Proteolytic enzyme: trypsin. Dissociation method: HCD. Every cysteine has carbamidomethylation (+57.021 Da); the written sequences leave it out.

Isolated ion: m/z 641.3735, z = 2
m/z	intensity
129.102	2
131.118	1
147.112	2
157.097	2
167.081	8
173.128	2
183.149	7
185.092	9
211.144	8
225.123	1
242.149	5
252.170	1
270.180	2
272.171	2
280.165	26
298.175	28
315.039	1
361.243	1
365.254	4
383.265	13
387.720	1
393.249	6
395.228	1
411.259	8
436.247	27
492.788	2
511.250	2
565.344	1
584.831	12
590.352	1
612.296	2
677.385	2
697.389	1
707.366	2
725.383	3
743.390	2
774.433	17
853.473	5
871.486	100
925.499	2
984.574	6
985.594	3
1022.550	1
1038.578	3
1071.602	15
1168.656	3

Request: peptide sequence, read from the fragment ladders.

The precursor has m/z 641.3735 and charge 2+, which gives a neutral mass of 1280.732 Da.

y ladder as read from the C-terminus, with water plus a proton (19.018) as the base:
y1 147.112: +128.094 = K
y3 361.243: +214.131 = a gap (could be L/I + T, in either order)
y5 590.352: +229.109 = a gap (could be Q + T, in either order)
y6 677.385: +87.033 = S
y7 774.433: +97.048 = P
y8 871.486: +97.053 = P
y9 984.574: +113.088 = L/I
y10 1071.602: +87.028 = S
y11 1168.656: +97.054 = P
MH+ - last y ion: 113.08 = L/I

b ions in order from the N-terminus, measured from a proton (1.007):
b2 211.144: +210.137 = a gap (could be L/I + P, in either order)
b3 298.175: +87.031 = S
b4 411.259: +113.084 = L/I
b? 1022.550: +611.291 = a gap, not read here
Subtracting water and the last b ion from MH+: 241.18 = a gap (could be K + L/I, in either order)

From b 1022.550, y 361.243 and the neutral mass: 101.05 = T
From b 1022.550, y 147.112 and the neutral mass: 113.09 = L/I

Reading, N- to C-terminus: LPSLPPS{229.109}TLK (unresolved stretches are given as masses). L is written for L/I.

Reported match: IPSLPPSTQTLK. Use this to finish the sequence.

- TQ: calculated 229.106, observed 229.109
Calculated mass 1280.734 Da; observed 1280.732 Da.

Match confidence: 0.99
Annotation: {"y1": 147.112, "y3": 361.243, "y5": 590.352, "y6": 677.385, "y7": 774.433, "y7++": 387.720, "y8": 871.486, "y8++": 436.247, "y9": 984.574, "y9++": 492.788, "y10": 1071.602, "y11": 1168.656, "y11++": 584.831, "b2": 211.144, "b3": 298.175, "b4": 411.259, "b10": 1022.550, "y1-H2O": 129.102, "y8-H2O": 853.473, "b3-H2O": 280.165, "b4-H2O": 393.249, "a2": 183.149, "a3": 270.180, "a4": 383.265, "int. PS-CO": 157.097, "int. PS-H2O": 167.081, "int. PS": 185.092, "int. PSLP": 395.228, "int. PPSTQ": 511.250, "int. PPSTQT": 612.296}